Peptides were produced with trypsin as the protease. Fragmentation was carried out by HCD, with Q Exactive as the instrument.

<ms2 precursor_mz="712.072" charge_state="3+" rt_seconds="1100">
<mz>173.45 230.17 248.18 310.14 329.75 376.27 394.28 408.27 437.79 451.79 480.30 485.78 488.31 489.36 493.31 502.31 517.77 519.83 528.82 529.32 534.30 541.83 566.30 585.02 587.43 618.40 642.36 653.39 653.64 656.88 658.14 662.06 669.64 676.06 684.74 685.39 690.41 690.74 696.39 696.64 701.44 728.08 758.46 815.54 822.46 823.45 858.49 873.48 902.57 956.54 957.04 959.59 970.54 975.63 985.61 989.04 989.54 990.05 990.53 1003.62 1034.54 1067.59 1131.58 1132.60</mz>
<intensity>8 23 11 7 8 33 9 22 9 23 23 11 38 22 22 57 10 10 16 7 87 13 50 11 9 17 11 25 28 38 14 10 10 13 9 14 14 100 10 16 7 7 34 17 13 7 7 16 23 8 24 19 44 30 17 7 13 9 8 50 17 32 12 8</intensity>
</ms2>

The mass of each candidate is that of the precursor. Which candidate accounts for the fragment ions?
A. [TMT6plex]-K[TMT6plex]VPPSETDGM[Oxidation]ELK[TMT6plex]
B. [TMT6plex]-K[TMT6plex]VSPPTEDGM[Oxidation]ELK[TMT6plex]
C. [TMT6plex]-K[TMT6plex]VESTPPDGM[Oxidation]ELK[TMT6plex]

C = [TMT6plex]-K[TMT6plex]VESTPPDGM[Oxidation]ELK[TMT6plex]. The number of matched b and y ions is 7 for A, 7 for B and 17 for C.

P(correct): 99%
Peak labels: 376.27 (y1), 489.36 (y2), 618.40 (y3), 822.46 (y5), 1034.54 (y7), 517.77 (y7 2+), 1131.58 (y8), 566.30 (y8 2+), 587.43 (b1), 815.54 (b3), 408.27 (b3 2+), 902.57 (b4), 451.79 (b4 2+), 1003.62 (b5), 502.31 (b5 2+), 656.88 (b8 2+), 685.39 (b9 2+), 701.44 (y4-CH4SO), 758.46 (y5-CH4SO), 873.48 (y6-CH4SO), 970.54 (y7-CH4SO), 485.78 (y7-CH4SO 2+), 1067.59 (y8-CH4SO), 534.30 (y8-CH4SO 2+), 985.61 (b5-H2O), 493.31 (b5-H2O 2+), 541.83 (b6-H2O 2+), 975.63 (a5), 690.74 (p-CH4SO 3+), 310.14 (PPD internal), 230.17 (whole tag)